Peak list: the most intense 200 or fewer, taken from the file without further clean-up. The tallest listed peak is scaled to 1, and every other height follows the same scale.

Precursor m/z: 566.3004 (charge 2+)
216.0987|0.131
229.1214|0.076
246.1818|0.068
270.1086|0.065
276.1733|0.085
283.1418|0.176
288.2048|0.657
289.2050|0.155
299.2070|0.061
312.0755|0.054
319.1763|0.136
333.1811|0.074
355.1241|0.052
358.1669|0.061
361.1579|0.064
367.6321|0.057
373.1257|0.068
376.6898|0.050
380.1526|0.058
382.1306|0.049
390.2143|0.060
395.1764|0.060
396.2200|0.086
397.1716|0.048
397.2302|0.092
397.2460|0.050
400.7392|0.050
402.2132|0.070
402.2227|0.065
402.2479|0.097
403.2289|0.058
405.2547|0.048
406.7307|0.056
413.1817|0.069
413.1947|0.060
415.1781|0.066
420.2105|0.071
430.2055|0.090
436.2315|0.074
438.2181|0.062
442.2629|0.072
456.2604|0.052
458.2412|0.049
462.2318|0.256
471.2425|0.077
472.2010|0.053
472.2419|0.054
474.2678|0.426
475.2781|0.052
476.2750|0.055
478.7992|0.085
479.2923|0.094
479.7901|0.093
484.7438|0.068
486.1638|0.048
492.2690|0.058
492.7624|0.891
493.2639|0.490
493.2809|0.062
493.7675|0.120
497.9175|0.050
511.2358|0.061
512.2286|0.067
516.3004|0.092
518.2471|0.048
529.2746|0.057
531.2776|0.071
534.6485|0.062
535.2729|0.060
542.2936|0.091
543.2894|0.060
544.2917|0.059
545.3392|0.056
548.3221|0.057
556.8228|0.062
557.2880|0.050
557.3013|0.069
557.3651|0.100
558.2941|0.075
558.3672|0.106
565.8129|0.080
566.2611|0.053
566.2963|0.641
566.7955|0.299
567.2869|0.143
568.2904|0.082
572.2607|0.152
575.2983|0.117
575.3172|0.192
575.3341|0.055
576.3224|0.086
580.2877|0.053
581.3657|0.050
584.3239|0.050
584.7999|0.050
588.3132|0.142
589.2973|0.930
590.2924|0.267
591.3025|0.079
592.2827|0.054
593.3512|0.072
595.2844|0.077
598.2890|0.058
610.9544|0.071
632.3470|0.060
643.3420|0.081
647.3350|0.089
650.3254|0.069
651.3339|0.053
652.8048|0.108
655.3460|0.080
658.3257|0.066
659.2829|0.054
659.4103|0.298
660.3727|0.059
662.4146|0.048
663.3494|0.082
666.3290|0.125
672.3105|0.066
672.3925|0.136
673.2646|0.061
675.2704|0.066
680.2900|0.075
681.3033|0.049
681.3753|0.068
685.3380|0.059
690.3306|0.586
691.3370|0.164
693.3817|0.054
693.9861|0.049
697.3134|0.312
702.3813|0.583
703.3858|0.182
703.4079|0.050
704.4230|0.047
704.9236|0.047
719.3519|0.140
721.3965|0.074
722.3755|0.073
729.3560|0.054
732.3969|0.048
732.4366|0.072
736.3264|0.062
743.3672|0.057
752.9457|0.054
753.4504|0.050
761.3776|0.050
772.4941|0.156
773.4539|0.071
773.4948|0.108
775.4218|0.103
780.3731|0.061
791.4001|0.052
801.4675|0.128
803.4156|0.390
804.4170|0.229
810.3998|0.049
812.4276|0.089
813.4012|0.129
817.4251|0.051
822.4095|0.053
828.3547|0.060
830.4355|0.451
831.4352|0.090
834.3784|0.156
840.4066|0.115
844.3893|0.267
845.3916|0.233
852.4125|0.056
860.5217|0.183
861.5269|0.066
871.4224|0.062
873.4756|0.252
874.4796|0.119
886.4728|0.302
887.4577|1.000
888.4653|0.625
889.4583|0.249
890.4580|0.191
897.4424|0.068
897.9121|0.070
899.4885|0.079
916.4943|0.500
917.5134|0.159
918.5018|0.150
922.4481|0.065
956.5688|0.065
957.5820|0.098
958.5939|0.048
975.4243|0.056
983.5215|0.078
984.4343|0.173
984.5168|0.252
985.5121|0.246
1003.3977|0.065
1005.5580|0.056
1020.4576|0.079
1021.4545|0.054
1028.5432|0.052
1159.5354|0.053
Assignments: 288.2048 (y2), 474.2678 (y4), 589.2973 (y5), 702.3813 (y6), 830.4355 (y7), 887.4577 (y8), 984.5168 (y9), 492.7624 (y9++), 658.3257 (b6), 729.3560 (b7), 844.3893 (b8), 456.2604 (y4-H2O), 812.4276 (y7-H2O), 413.1817 (b4-NH3), 557.2880 (precursor-H2O++), 566.2963 (precursor++), 283.1418 (int(PGQ)), 289.2050 (y2 13C), 493.2639 (y9++ 13C), 493.7675 (y9++ 13C2), 566.7955 (precursor++ 13C), 703.3858 (y6 13C), 831.4352 (y7 13C), 845.3916 (b8 13C), 888.4653 (y8 13C), 985.5121 (y9 13C)
Likeliest peptide: FPGQLN[Deamidated]ADLR [0.99]
PTMs: deamidation on N6 | Chemical formula: C50H78N14O16 | Theoretical neutral mass: 1130.5720 Da | Error: +12.6 ppm | Share of listed intensity explained: 36% | Observed mass: 1130.586 Da

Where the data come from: The sample derives from Homo sapiens. Conditions of this sample: material: cerebral cortex; clinical group: chronic traumatic encephalopathy; extract: sarkosyl-insoluble fraction. The digestion used trypsin. MS instrument: timsTOF Pro.